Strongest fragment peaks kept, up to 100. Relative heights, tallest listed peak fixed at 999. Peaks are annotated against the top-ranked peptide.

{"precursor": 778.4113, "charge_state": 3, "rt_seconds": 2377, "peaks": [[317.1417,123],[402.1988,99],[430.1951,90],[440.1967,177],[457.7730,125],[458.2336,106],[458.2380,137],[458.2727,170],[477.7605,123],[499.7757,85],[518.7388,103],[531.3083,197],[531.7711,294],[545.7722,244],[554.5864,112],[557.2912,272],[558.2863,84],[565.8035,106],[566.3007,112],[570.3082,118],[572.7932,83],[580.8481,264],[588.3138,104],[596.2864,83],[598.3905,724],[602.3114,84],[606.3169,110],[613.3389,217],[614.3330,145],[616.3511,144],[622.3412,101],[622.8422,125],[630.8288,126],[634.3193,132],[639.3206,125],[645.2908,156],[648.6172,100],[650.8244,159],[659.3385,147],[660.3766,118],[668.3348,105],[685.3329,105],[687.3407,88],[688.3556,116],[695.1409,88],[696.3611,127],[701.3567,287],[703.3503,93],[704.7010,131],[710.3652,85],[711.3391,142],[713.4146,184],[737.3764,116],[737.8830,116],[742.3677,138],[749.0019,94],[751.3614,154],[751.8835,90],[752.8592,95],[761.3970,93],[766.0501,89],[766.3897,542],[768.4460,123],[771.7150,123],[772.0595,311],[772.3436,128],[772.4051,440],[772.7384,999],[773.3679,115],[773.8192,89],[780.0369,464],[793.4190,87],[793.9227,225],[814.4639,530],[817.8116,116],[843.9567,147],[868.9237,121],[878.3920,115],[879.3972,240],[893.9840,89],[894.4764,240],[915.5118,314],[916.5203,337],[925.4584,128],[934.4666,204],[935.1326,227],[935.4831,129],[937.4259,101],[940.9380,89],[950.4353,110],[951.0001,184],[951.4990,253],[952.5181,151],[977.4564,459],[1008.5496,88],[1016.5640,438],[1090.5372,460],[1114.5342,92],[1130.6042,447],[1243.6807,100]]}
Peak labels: y5 (598.3905), y6 (713.4146), y7 (814.4639), y8 (915.5118), y9 (1016.5640), y10 (1130.6042), y10^2 (565.8035), y11 (1243.6807), y11^2 (622.3412), b6 (634.3193), b8 (878.3920), b9 (977.4564), b10 (1090.5372), b10^2 (545.7722), b11^2 (602.3114), b12^2 (659.3385), y9-H2O^2 (499.7757), y10-NH3^2 (557.2912), y11-H2O^2 (613.3389), b12-NH3^2 (650.8244), b13-NH3^2 (701.3567), b14-NH3^2 (751.8835), parent-H2O^3 (772.4051), parent-NH3^3 (772.7384), int. NTT (317.1417), y10^2 isotope (566.3007), y11^2 isotope (622.8422), y8 isotope (916.5203)
Call: YKDGGIDEVLINTTTDPQLLK
Posterior probability: 99%
Other candidates: none
Modifications: none; Molecular formula: C103H169N25O36; Error: -1.8 ppm; Intensity explained: 43%; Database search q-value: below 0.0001; Precursor neutral mass: 2332.212 Da

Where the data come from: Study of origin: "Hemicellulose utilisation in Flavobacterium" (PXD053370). Derived from Flavobacterium sp. F52. The sample: strain: DSM2064 (UW101); material: whole cells; medium: minimal A medium with xyloglucan. Digestion: trypsin. Data acquired on Orbitrap Fusion.